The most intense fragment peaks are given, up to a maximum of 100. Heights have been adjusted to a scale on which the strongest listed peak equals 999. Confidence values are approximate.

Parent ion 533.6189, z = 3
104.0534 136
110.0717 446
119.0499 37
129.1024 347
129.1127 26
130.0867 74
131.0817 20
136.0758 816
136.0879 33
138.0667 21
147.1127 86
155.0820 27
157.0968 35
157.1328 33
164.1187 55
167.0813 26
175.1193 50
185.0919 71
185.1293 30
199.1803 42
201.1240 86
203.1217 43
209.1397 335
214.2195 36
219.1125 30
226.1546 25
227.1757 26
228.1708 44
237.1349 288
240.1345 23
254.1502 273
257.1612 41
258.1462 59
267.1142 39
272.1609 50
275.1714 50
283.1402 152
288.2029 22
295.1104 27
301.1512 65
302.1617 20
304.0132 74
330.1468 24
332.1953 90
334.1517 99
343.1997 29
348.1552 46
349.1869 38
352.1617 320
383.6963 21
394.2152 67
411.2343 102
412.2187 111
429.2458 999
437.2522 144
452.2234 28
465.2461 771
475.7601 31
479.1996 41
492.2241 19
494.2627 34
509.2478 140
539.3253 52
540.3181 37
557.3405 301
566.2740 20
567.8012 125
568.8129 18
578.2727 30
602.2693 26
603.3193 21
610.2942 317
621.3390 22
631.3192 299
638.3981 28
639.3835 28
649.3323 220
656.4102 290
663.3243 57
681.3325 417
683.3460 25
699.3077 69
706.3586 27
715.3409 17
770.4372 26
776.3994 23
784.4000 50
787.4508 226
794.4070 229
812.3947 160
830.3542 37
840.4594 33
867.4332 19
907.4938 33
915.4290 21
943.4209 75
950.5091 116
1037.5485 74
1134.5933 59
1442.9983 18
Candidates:
#1 HVDIPSYMVKPGQK | 0.99
Formula: C72H115N19O20S | Mass error: +3.9 ppm | Bond coverage: 12 of 13 | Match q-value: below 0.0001 | Source protein: Small ribosomal subunit protein uS4 (rpsD, A0AAI8QGD9) | Protein's organism: Helicobacter cinaedi | Order not shown by the fragments: H1-V2
Fragment matches:
y1: 147.1127
y2: 275.1714
y3: 332.1953
y4: 429.2458
y5: 557.3405
y6: 656.4102
y7: 787.4508
y8: 950.5091
y8++: 475.7601
y9: 1037.5485
y10: 1134.5933
y10++: 567.8012
b2: 237.1349
b3: 352.1617
b4: 465.2461
b6: 649.3323
b7: 812.3947
y1-H2O: 129.1024
y1-NH3: 130.0867
y2-H2O: 257.1612
y2-NH3: 258.1462
y4-H2O: 411.2343
y4-NH3: 412.2187
y5-NH3: 540.3181
y6-NH3: 639.3835
b3-H2O: 334.1517
b6-H2O: 631.3192
a2: 209.1397
a4: 437.2522
a6: 621.3390
a7: 784.4000
int PG: 155.0820
int PS-CO: 157.0968
int PS-H2O: 167.0813
int PS: 185.0919
int KP: 226.1546
int VK: 228.1708
int YM-CO: 267.1142
int PGQ: 283.1402
int YM: 295.1104
int PSY-H2O: 330.1468
int PSY: 348.1552
int PSYM: 479.1996
int PSYMVK: 706.3586
immonium M: 104.0534
immonium H: 110.0717
immonium Y: 136.0758

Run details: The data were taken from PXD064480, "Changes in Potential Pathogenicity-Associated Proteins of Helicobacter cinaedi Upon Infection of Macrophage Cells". The origin of the sample is Helicobacter cinaedi CCUG 18818 = ATCC BAA-847. Proteome of Helicobacter cinaedi strain BAA-847 was profiled under standard culture conditions and after 24 h infection of M1-type macrophages derived from donor blood, to find proteins linked to pathogenicity and foam cell formation. Experimental condition: strain: ATCC BAA-847. Proteins were digested with trypsin. Acquisition was done on Q Exactive HF.